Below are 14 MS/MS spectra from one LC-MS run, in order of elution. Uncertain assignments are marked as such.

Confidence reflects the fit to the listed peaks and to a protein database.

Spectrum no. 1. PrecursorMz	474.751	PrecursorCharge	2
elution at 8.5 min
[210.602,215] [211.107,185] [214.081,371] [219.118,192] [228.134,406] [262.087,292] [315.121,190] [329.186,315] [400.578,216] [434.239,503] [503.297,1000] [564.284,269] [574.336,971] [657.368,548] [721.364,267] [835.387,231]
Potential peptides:
1. INM(ox)AGAK(lac)R (40%)
Neutral mass: 947.487 Da
Peak assignments:
- 211.107: b2-NH3
- 228.134: b2
- 262.087: NM(ox) internal
- 503.297: y4
- 574.336: y5
- 657.368: y6-CH4SO
- 721.364: y6

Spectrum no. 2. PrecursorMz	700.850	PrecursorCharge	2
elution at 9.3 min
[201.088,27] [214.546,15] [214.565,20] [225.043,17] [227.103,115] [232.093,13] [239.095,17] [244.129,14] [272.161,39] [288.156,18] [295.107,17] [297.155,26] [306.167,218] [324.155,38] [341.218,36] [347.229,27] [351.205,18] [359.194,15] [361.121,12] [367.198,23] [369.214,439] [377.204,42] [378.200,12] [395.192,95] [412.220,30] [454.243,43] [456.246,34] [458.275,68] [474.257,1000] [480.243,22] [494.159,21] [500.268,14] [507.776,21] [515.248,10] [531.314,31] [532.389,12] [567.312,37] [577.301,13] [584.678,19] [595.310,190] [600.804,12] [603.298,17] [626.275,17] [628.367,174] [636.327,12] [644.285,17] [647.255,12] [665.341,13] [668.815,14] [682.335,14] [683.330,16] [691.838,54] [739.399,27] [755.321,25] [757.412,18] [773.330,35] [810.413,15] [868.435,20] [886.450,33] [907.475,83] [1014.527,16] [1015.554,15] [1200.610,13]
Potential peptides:
1. EAADKEEPPSK(lac)K (85%)
2. EAADKEEPPSKK(lac) (5%)
Calculated monoisotopic mass: 1399.6831 Da; Matched intensity: 17%; Bonds covered: 8 of 11; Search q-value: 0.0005; Protein: Cleavage and polyadenylation specificity factor subunit 1 (CPSF1, Q10570); Protein's organism: Homo sapiens; Neutral mass: 1399.685 Da
Peak assignments under the best match:
- 201.088: b2
- 244.129: a3
- 347.229: y2
- 507.776: y8++
- 515.248: b5
- 531.314: y4
- 600.804: y10++
- 626.275: b6-H2O
- 628.367: y5
- 636.327: y11++
- 644.285: b6
- 691.838: parent-H2O++
- 739.399: y6-H2O
- 755.321: b7-H2O
- 757.412: y6
- 773.330: b7
- 868.435: y7-H2O
- 886.450: y7
- 1200.610: y10

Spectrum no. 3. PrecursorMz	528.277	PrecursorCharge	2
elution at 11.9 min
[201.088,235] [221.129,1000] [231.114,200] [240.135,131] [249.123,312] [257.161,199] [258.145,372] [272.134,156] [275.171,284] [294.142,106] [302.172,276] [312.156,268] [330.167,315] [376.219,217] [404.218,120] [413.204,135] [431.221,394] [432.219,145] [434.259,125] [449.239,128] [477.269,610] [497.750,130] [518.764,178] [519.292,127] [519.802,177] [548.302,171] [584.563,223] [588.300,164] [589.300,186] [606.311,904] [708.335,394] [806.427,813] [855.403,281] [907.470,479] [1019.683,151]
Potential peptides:
1. FTK(lac)ETTQK picked at isotope +1 (90%)
Calculated monoisotopic mass: 1053.5342 Da; Matched intensity: 70%; Bonds covered: 6 of 7; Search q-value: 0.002; Protein: Tripartite motif-containing protein 29 (TRIM29, Q14134); Protein's organism: Homo sapiens; Neutral mass: 1054.539 Da (M+1 peak)
Peak assignments:
- 221.129: a2
- 231.114: b2-H2O
- 249.123: b2
- 257.161: y2-H2O
- 258.145: y2-NH3
- 275.171: y2
- 302.172: TK(lac) internal
- 312.156: K(lac)E-H2O internal
- 330.167: K(lac)E internal
- 376.219: y3
- 432.219: b3-NH3
- 449.239: b3
- 477.269: y4
- 518.764: parent-H2O++
- 588.300: y5-H2O
- 589.300: y5-H2O isotope
- 606.311: y5
- 806.427: y6
- 907.470: y7

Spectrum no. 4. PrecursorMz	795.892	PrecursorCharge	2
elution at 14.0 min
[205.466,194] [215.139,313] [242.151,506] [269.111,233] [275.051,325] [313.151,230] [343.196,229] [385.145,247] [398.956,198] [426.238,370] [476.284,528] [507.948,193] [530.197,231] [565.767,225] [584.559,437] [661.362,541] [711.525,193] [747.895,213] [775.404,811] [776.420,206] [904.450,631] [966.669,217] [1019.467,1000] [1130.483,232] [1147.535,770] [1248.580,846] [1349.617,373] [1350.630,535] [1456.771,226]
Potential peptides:
1. GALTTQDENGQTK(lac)R (90%)
Calculated monoisotopic mass: 1589.7645 Da; Matched intensity: 68%; Bonds covered: 8 of 13; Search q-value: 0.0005; Protein: A-kinase anchor protein 8-like (AKAP8L, Q9ULX6); Protein's organism: Homo sapiens; Neutral mass: 1589.769 Da
Peak assignments:
- 215.139: LT internal
- 242.151: b3
- 343.196: b4
- 426.238: b5-H2O
- 476.284: y3
- 565.767: y9-NH3++
- 661.362: y5
- 775.404: y6
- 904.450: y7
- 1019.467: y8
- 1147.535: y9
- 1248.580: y10
- 1349.617: y11
- 1350.630: y11 isotope

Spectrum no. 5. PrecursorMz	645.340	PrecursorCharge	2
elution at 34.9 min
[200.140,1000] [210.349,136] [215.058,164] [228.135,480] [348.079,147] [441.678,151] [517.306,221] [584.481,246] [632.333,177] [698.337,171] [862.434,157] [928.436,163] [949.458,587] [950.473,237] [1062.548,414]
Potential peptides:
1. NIISTEDAK(lac)AR (85%)
Calculated monoisotopic mass: 1288.6623 Da; Matched intensity: 68%; Bonds covered: 5 of 10; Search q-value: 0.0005; Protein: Splicing factor C9orf78 (C9orf78, Q9NZ63); Protein's organism: Homo sapiens; Neutral mass: 1288.665 Da
Peak assignments:
- 200.140: a2
- 228.135: b2
- 517.306: y4
- 632.333: y5
- 862.434: y7
- 949.458: y8
- 1062.548: y9

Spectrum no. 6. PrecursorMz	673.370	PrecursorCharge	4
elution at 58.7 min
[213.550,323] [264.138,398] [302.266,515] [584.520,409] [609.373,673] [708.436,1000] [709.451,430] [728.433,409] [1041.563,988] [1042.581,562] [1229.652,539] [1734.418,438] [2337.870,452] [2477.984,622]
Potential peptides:
1. IRPLEVPTTAGPASASTPTDGAK(lac)KPR (20%)
2. IRPLEVPTTAGPASASTPTDGAKK(lac)PR (20%)
Neutral mass: 2689.451 Da
Peak assignments under the best match:
- 609.373: b5
- 708.436: b6
- 728.433: y6
- 1041.563: y9
- 1229.652: y11

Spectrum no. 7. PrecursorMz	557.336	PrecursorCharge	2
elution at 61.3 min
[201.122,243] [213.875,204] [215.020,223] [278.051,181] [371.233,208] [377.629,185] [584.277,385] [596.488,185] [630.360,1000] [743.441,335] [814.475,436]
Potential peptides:
1. LSVAIPK(lac)ASR (40%)
Neutral mass: 1112.657 Da
Peak assignments:
- 201.122: b2
- 371.233: b4
- 630.360: y5
- 743.441: y6
- 814.475: y7

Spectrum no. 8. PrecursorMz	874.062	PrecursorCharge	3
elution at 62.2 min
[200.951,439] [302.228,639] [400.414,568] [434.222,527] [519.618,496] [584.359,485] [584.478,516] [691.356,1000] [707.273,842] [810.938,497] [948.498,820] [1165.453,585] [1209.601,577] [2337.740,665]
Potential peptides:
1. EDVDPHNGADDVFSSSGSLGK(lac)ASEK (40%)
Neutral mass: 2619.164 Da
Peak assignments:
- 434.222: y4
- 691.356: y6
- 948.498: y9
- 1165.453: b11
- 1209.601: y12

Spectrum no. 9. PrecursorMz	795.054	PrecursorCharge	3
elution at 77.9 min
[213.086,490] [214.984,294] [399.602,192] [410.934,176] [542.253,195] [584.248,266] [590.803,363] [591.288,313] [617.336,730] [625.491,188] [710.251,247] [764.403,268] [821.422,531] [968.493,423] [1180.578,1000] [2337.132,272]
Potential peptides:
1. IGGDAATTVNNSTPDFGFGGQK(lac)R picked at isotope +1 (40%)
Neutral mass: 2382.140 Da (M+1 peak)
Peak assignments:
- 213.086: PD internal
- 617.336: y5
- 764.403: y6
- 821.422: y7
- 968.493: y8
- 1180.578: y10

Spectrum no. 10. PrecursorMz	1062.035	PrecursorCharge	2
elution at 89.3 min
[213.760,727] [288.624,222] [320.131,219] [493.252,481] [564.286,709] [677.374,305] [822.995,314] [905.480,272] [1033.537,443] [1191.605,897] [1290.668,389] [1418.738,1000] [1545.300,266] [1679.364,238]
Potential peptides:
1. SSGSGAGK(lac)GAVSAEQVIAGFNR picked at isotope +1 (40%)
Neutral mass: 2122.055 Da (M+1 peak)
Peak assignments:
- 493.252: y4
- 564.286: y5
- 677.374: y6
- 1033.537: y9
- 1191.605: y11
- 1290.668: y12
- 1418.738: y14

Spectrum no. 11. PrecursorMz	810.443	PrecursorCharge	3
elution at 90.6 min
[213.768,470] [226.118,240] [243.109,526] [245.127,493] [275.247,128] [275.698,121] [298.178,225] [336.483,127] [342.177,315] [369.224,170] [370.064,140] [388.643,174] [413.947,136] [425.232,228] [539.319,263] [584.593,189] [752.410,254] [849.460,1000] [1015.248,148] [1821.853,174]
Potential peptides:
1. NQVPK(lac)LQPQITM(ox)IPPSAQPPR picked at isotope +1 (40%)
Neutral mass: 2428.307 Da (M+1 peak)
Peak assignments:
- 226.118: QP internal
- 243.109: b2
- 298.178: PK(lac) internal
- 342.177: b3
- 369.224: y3
- 425.232: y8++
- 539.319: PK(lac)LQ internal
- 752.410: y7
- 849.460: y8

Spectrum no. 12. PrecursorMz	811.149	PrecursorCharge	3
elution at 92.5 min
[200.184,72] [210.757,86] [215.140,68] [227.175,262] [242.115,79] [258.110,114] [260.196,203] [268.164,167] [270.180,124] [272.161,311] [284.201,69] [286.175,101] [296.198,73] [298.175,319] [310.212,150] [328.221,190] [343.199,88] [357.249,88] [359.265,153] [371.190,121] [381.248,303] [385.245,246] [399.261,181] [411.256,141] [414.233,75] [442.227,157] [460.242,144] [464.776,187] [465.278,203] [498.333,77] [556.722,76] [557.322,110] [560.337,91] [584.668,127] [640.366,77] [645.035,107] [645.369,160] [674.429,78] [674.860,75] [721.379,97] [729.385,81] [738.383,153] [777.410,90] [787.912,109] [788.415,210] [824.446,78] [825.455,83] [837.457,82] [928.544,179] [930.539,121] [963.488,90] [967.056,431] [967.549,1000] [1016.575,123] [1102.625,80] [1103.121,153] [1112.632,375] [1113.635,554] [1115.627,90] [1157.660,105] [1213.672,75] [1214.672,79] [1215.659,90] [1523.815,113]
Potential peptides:
1. IITAVPK(lac)IATGHGQQGVTQVVLK picked at isotope +1 (30%)
Neutral mass: 2430.425 Da (M+1 peak)
Peak assignments:
- 227.175: b2
- 260.196: y2
- 268.164: AVP internal
- 272.161: TAV internal
- 286.175: ITA internal
- 310.212: b3-H2O
- 328.221: b3
- 343.199: IATG internal
- 359.265: y3
- 381.248: b4-H2O
- 385.245: y7-NH3++
- 399.261: b4
- 498.333: b5
- 560.337: b11-H2O++
- 640.366: PK(lac)IATG internal
- 967.056: y18++
- 967.549: y18++ isotope
- 1016.575: y19++
- 1102.625: y21++
- 1103.121: y21++ isotope

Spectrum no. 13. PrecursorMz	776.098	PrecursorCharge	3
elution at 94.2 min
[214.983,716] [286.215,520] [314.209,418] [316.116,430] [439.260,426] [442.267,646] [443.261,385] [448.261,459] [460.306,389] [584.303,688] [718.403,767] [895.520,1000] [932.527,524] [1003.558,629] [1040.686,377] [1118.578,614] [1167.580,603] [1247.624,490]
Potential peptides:
1. K(lac)LQKPVEIAEDATLEETLVK (30%)
2. KLQK(lac)PVEIAEDATLEETLVK (5%)
Neutral mass: 2325.272 Da
Peak assignments under the best match:
- 286.215: a2
- 314.209: b2
- 439.260: b7-H2O++
- 442.267: b3
- 448.261: b7++
- 460.306: y4
- 718.403: y6
- 895.520: b7
- 932.527: y8
- 1003.558: y9
- 1118.578: y10
- 1247.624: y11

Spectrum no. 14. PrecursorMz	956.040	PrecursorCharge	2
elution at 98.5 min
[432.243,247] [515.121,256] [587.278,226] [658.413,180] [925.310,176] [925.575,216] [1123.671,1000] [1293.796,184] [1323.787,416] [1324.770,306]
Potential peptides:
1. ANSNK(lac)SLPTPAVLLSPTK picked at isotope +1 (40%)
Neutral mass: 1910.065 Da (M+1 peak)
Peak assignments:
- 432.243: y4
- 587.278: b5
- 658.413: y6
- 925.575: y9
- 1123.671: y11
- 1323.787: y13

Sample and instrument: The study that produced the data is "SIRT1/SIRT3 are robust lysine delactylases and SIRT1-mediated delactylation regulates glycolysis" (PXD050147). The sample analysed here came from Homo sapiens. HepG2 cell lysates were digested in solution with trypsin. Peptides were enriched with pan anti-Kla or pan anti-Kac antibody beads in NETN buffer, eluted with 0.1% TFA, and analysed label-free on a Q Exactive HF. Sample conditions: strain: HepG2; material: cells; health: hepatoblastoma; genotype: wild type; extract: lysine lactylation peptide enrichment (pan anti-Kla). Cleaved with trypsin. Peptides were fragmented with HCD and the spectra were recorded on Q Exactive HF.